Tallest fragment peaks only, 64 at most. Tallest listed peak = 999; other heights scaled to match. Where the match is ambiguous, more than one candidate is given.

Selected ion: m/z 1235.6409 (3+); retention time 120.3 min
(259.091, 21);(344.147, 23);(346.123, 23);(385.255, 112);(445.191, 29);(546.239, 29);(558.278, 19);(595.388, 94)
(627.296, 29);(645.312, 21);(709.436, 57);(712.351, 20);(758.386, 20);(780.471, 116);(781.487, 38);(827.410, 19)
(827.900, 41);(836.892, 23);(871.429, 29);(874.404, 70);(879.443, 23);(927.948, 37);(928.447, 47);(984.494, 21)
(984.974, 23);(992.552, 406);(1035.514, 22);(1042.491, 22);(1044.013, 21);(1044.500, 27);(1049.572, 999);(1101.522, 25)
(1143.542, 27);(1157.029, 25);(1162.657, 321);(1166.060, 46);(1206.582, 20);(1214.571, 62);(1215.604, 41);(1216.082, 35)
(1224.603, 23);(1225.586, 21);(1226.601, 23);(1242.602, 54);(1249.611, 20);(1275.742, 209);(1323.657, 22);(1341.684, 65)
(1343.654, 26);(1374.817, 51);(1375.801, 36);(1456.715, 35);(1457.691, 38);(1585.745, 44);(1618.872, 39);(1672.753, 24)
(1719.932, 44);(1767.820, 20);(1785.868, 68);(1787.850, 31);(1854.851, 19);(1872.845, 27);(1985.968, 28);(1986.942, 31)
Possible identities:
1. EEISQMRPATVVDESLSLTDEVILGPDANPLPLR [very strong, 99%]
Mods: none
Error: +0.8 ppm
Bond coverage: 22 of 33
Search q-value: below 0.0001
Protein match: Carboxylesterase (BATR1942_06670, A0ABN3ZDQ0)
Measured neutral mass: 3703.901 Da
Interpreted peaks:
ion	m/z
b2	259.091
int. VDE	344.147
int. TDE	346.123
y3	385.255
int. DESL	445.191
y5	595.388
y6	709.436
y7	780.471
b15-18^2	827.900
b15^2	836.892
b7	874.404
b17-18^2	927.948
b17-17^2	928.447
b18-18^2	984.494
b18-17^2	984.974
y9	992.552
b19-17^2	1035.514
b9	1042.491
b19^2	1044.013
y10	1049.572
b20^2	1101.522
b10	1143.542
b21-18^2	1157.029
y11	1162.657
b21^2	1166.060
b22-18^2	1206.582
b22^2	1215.604
b11-18	1224.603
b11-17	1225.586
b11	1242.602
y12	1275.742
b12-18	1323.657
b12	1341.684
y13	1374.817
b13	1456.715
b14	1585.745
y15	1618.872
b15	1672.753
y16	1719.932
b16	1785.868
b18	1985.968

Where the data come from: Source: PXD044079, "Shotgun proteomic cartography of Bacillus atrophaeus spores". The sample under study is from Bacillus atrophaeus ATCC 9372. Proteolytic enzyme: trypsin. Instrument | Q Exactive HF.